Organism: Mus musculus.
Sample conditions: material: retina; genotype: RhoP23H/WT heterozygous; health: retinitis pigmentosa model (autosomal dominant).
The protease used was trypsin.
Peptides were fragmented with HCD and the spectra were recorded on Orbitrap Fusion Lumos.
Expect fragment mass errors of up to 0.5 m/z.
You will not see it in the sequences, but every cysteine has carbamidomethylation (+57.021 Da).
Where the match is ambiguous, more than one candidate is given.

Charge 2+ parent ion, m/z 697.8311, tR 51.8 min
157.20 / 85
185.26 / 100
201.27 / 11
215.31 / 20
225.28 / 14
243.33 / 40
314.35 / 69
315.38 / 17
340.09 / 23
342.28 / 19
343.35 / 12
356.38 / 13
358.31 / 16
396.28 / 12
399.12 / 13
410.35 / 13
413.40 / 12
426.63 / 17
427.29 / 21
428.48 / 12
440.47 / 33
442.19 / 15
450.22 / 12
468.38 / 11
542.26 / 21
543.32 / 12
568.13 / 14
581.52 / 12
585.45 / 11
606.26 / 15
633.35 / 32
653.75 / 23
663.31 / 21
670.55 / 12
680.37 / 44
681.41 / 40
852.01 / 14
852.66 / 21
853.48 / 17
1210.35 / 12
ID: QGKLDEAEDDFK
ID confidence: about even
Next best: ALELDPDNDTYK as its M+1 isotope (less likely)
Peak labels for the leading candidate: 314.35 -> b(3), 410.35 -> b(4)-17, 427.29 -> b(4), 542.26 -> b(5)